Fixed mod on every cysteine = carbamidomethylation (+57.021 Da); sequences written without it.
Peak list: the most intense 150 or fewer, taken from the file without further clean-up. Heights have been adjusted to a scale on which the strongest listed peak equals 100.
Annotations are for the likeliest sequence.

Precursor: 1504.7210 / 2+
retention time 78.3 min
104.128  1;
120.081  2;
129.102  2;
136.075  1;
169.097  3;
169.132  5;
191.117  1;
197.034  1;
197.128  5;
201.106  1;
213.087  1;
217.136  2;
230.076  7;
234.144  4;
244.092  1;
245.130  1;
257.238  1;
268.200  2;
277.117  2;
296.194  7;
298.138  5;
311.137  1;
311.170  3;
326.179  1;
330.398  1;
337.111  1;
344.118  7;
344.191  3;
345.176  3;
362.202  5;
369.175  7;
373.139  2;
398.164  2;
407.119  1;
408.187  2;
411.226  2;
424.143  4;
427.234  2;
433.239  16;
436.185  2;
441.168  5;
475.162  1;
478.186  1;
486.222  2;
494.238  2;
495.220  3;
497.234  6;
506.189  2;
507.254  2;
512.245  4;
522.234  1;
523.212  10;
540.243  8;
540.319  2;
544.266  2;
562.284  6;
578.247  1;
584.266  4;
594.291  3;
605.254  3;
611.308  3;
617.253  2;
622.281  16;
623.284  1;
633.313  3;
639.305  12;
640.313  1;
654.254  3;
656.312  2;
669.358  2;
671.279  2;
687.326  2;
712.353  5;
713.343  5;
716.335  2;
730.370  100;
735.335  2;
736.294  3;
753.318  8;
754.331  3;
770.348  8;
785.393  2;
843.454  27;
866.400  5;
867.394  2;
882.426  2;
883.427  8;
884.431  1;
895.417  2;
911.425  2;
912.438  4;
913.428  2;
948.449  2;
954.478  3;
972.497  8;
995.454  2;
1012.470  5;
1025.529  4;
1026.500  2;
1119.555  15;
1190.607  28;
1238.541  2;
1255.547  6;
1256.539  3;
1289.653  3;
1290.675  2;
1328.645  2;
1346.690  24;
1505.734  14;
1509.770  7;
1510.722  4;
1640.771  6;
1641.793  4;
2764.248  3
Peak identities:
mz,ion
120.08,F immonium
129.10,y1-H2O
136.08,Y immonium
169.10,int. PA
169.13,int. PV-CO
197.13,int. PV
217.14,int. ML-CO
230.08,b2
234.14,y2
244.09,int. EN
245.13,int. ML
277.12,int. FE
296.19,int. PVV
298.14,int. PAE
311.17,int. NPV
344.12,b3
344.19,y3-H2O
345.18,y3-NH3
362.20,y3
369.18,int. PAEA
424.14,b4-NH3
427.23,int. PVVM
433.24,y4
441.17,b4
497.23,int. PAEAQ
512.25,a5
522.23,b5-H2O
523.21,b5-NH3
540.24,b5
540.32,int. PVVML
544.27,y5-H2O
562.28,y5
584.27,int. PAEAQS
611.31,a6
622.28,b6-NH3
623.28,b6-NH3 13C
633.31,y6
639.31,b6
640.31,b6 13C
669.36,int. PVVMLE
712.35,y7-H2O
713.34,y7-NH3
730.37,y7
753.32,b7-NH3
770.35,b7
843.45,y8
866.40,b8-NH3
883.43,b8
884.43,b8 13C
954.48,y9-H2O
972.50,y9
995.45,b9-NH3
1012.47,b9
1119.56,y10
1190.61,y11
1238.54,b11-NH3
1255.55,b11
1256.54,b11 13C
1289.65,y12
1346.69,y13
1509.77,y14
1640.77,y15
Peptide candidates: {"DNNPVVMLENELMYGVAFELPAEAQSK": "firm, 98%"}
Theoretical neutral mass: 3007.4307 Da
From protein: Pyruvate dehydrogenase E1 component subunit beta, mitochondrial (Pdhb, Q9D051)
Species: Mus musculus
Observed mass: 3007.427 Da
Residues the ladder does not order: D1-N2, N10-E11, S26-K27

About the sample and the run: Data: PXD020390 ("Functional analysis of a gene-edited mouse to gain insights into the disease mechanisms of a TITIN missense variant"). The material is from Mus musculus. Conditions of this sample: material: heart. Cleaved with trypsin. Instrument | Q Exactive.